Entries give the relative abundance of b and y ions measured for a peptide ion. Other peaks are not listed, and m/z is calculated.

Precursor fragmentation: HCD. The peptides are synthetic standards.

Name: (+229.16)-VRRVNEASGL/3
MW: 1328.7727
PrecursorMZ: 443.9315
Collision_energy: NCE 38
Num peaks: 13
132.102 999 y1+
189.123 550 y2+
243.174 31 b2++
276.155 61 y3+
321.224 61 b3++
329.239 31 b1+
370.758 51 b4++
427.780 163 b5++
485.340 31 b2+
492.301 805 b6++
527.820 387 b7++
571.336 510 b8++
599.846 601 b9++

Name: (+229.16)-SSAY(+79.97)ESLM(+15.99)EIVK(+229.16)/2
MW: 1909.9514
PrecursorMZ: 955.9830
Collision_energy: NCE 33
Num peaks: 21
317.202 300 b1+
376.276 999 y1+
404.234 230 b2+
475.271 180 b3+
475.344 460 y2+
588.428 290 y3+
717.471 180 y4+
718.301 140 b4+
847.344 190 b5+
864.506 60 y5+
934.376 100 b6+
977.590 30 y6+
1047.460 120 b7+
1064.622 60 y7+
1193.665 30 y8+
1194.495 30 b8+
1323.538 70 b9+
1436.622 80 b10+
1507.732 20 y10+
1535.690 60 b11+
1594.764 30 y11+

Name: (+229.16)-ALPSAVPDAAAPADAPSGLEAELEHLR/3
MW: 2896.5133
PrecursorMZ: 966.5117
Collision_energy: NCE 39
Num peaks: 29
175.119 90 y1+
288.203 40 y2+
301.207 220 b1+
414.291 529 b2+
425.262 170 y3+
511.344 20 b3+
554.305 50 y4+
598.376 170 b4+
667.389 130 y5+
669.413 889 b5+
675.854 30 y12++
768.482 999 b6+
796.431 50 y6+
867.468 190 y7+
980.561 110 b8+
996.511 130 y8+
1051.599 70 b9+
1109.595 50 y9+
1122.636 100 b10+
1166.616 100 y10+
1193.673 80 b11+
1253.648 130 y11+
1350.701 500 y12+
1421.738 250 y13+
1476.790 10 b14+
1536.765 70 y14+
1607.802 30 y15+
1704.855 180 y16+
1775.892 10 y17+

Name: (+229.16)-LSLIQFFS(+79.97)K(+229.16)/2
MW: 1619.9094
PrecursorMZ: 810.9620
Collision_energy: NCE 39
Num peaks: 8
343.254 849 b1+
376.276 400 y1+
430.286 989 b2+
543.370 999 b3+
656.454 689 b4+
784.513 569 b5+
931.581 200 b6+
1078.650 50 b7+

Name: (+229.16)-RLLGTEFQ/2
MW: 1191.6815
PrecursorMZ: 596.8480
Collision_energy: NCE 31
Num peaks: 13
147.076 480 y1+
294.145 300 y2+
335.234 30 b4++
385.758 60 b5++
386.271 70 b1+
450.279 999 b6++
499.355 30 b2+
523.813 529 b7++
612.439 60 b3+
669.461 40 b4+
770.509 70 b5+
899.551 719 b6+
1046.620 290 b7+

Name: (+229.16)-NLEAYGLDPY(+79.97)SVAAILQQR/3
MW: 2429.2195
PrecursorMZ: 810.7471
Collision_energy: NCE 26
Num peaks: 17
175.119 30 y1+
303.178 30 y2+
431.236 60 y3+
544.320 120 y4+
586.340 40 b3+
657.377 150 b4+
663.334 999 y11++
720.848 100 y12++
728.441 120 y6+
799.478 130 y7+
820.440 70 b5+
877.462 90 b6+
898.547 20 y8+
985.579 50 y9+
990.546 130 b7+
1105.573 569 b8+
1325.661 70 y11+

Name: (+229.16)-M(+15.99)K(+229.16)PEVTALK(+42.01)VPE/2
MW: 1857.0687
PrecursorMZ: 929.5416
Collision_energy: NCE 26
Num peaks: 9
245.113 220 y2+
344.182 40 y3+
616.360 40 b7++
672.902 60 b8++
757.954 709 b9++
807.489 999 b10++
1344.796 10 b8+
1514.902 10 b9+
1613.970 30 b10+

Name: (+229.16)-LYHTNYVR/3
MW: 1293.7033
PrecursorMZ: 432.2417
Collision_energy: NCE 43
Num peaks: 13
175.119 380 y1+
274.187 110 y2+
322.192 50 b3++
343.254 999 b1+
372.716 40 b4++
395.204 20 y6++
429.737 20 b5++
437.251 130 y3+
506.318 579 b2+
551.294 160 y4+
643.377 20 b3+
652.341 110 y5+
789.400 10 y6+

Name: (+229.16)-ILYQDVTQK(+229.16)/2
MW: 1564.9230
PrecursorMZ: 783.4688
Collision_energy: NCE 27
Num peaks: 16
343.254 999 b1+
376.276 490 y1+
456.338 779 b2+
504.334 190 y2+
605.382 549 y3+
619.402 480 b3+
704.450 829 y4+
747.460 210 b4+
819.477 390 y5+
862.487 829 b5+
947.536 470 y6+
961.556 170 b6+
1062.603 100 b7+
1110.599 609 y7+
1190.662 120 b8+
1223.683 699 y8+

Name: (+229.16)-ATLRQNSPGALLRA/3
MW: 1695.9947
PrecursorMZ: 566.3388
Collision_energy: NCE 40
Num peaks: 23
246.156 70 y2+
301.207 170 b1+
336.224 180 b4++
349.221 150 y7++
359.240 70 y3+
400.253 40 b5++
402.255 340 b2+
457.274 150 b6++
472.324 140 y4+
500.790 120 b7++
515.339 300 b3+
577.828 450 b9++
600.383 300 y6+
613.346 999 b10++
648.381 40 y12++
669.888 430 b11++
697.436 639 y7+
698.905 100 y13++
726.430 130 b12++
784.468 170 y8+
898.510 150 y9+
1026.569 100 y10+
1225.685 40 b10+

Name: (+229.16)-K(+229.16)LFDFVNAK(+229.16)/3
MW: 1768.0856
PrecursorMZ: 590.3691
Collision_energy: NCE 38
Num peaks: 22
294.218 70 b1++
350.760 80 b2++
376.276 160 y1+
424.294 80 b3++
447.313 140 y2+
481.807 999 b4++
555.342 280 b5++
561.356 330 y3+
587.428 40 b1+
604.876 150 b6++
660.424 90 y4+
661.897 120 b7++
697.416 30 b8++
700.512 10 b2+
807.493 450 y5+
922.520 50 y6+
962.608 70 b4+
1069.588 20 y7+
1109.676 30 b5+
1182.672 20 y8+
1208.744 10 b6+
1322.787 10 b7+